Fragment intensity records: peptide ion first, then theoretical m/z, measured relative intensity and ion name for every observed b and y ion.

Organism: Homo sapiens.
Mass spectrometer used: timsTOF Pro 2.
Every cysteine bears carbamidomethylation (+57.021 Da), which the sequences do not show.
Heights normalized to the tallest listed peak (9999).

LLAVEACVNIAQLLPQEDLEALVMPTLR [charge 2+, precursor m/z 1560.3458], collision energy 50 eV
mz 617.34 intens 5947 [y5]
mz 829.50 intens 9189 [y7]
mz 1282.68 intens 7026 [b12]
mz 1508.85 intens 5673 [b14]
mz 1611.84 intens 9999 [y14]

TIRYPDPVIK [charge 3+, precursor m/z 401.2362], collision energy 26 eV
mz 260.20 intens 9999 [y2]
mz 359.27 intens 1548 [y3]
mz 371.24 intens 6430 [b3]
mz 416.23 intens 6308 [y7++]
mz 456.32 intens 9403 [y4]
mz 534.30 intens 4284 [b4]
mz 746.38 intens 4284 [b6]

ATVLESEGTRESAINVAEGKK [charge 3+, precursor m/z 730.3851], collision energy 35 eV
mz 272.16 intens 3510 [b3]
mz 332.23 intens 5424 [y3]
mz 385.24 intens 7870 [b4]
mz 429.76 intens 5639 [y8++]
mz 461.27 intens 5317 [y4]
mz 532.31 intens 2340 [y5]
mz 601.32 intens 4787 [b6]
mz 631.38 intens 2127 [y6]
mz 666.33 intens 1064 [b13++]
mz 701.89 intens 7128 [y13++]
mz 722.87 intens 1064 [b14++]
mz 730.36 intens 5000 [b7]
mz 730.40 intens 4467 [y14++]
mz 745.42 intens 7338 [y7]
mz 794.92 intens 7660 [y15++]
mz 838.43 intens 9149 [y16++]
mz 858.50 intens 1489 [y8]
mz 902.96 intens 9784 [y17++]
mz 929.54 intens 4148 [y9]
mz 959.50 intens 8617 [y18++]
mz 1009.03 intens 5424 [y19++]
mz 1059.56 intens 9999 [y20++]